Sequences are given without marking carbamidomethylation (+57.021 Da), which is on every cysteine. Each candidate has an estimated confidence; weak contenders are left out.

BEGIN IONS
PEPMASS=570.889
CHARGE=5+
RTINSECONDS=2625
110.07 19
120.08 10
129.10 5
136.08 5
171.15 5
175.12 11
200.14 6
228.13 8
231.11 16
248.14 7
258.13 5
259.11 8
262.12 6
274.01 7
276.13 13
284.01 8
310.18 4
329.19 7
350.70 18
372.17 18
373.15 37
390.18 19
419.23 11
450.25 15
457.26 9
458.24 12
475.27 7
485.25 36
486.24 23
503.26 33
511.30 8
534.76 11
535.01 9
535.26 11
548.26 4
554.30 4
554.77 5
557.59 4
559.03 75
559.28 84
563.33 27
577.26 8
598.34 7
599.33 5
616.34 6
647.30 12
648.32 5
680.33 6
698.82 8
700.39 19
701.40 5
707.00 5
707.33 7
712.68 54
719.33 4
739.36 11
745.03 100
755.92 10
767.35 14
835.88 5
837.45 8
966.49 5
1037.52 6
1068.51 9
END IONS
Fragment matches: 175.12 [y(1)], 450.25 [y(3)], 563.33 [y(4)], 700.39 [y(5)], 350.70 [y(5) 2+], 837.45 [y(6)], 419.23 [y(6) 2+], 966.49 [y(7)], 1037.52 [y(8)], 110.07 [Imm-H], 120.08 [Imm-F]
Interpretation: (ac)-SMARQFNLIPPVCEQAEHHLFQR (90%)
Mods: acetylation on the N-terminus; Protein's organism: Homo sapiens

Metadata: The sample was taken from Homo sapiens. Tandem mass spectra were obtained by HCD.